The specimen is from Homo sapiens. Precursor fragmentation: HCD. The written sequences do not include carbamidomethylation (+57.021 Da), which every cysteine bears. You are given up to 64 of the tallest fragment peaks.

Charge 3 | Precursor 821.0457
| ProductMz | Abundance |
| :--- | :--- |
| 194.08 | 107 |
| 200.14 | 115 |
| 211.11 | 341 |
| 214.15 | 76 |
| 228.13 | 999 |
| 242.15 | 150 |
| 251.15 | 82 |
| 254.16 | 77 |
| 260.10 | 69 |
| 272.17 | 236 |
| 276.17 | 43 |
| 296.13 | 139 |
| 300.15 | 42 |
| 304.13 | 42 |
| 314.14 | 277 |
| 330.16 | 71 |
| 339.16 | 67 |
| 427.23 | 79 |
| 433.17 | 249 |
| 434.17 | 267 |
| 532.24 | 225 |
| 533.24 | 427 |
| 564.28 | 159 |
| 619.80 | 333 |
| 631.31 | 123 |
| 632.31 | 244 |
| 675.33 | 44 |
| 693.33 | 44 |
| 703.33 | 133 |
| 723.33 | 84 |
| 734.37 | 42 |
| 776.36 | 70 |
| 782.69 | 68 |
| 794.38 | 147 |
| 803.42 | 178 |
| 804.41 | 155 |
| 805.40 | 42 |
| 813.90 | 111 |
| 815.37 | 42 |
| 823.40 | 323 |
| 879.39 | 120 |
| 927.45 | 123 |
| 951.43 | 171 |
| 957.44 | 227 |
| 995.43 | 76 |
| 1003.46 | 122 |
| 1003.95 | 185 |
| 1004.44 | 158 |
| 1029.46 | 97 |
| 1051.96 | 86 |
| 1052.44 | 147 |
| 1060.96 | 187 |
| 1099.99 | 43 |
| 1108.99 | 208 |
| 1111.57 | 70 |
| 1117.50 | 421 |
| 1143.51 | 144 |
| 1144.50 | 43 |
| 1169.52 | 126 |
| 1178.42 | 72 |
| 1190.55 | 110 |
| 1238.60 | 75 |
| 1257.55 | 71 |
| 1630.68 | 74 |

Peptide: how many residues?
Number of residues: 21.

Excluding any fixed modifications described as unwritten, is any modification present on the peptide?
No modifications to list.

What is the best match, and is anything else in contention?
VQIDTFKENENGEYTEHLHSA
Match confidence: 0.99

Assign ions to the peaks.
200.14 a2 | 211.11 b2-NH3 | 214.15 int. QI-CO | 228.13 b2 | 242.15 int. QI | 251.15 int. HL | 276.17 int. FK | 296.13 y3-H2O | 314.14 y3 | 330.16 int. IDT | 427.23 y4 | 564.28 y5 | 693.33 y6 | 794.38 y7 | 815.37 p-NH3+++ | 879.39 y15++ | 957.44 y8 | 1051.96 y18-H2O++ | 1052.44 y18-NH3++ | 1060.96 y18++ | 1108.99 y19-NH3++ | 1117.50 y19++ | 1257.55 y11

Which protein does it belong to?
Alpha-globin transcription factor CP2 (TFCP2, Q12800), residues 211 to 231.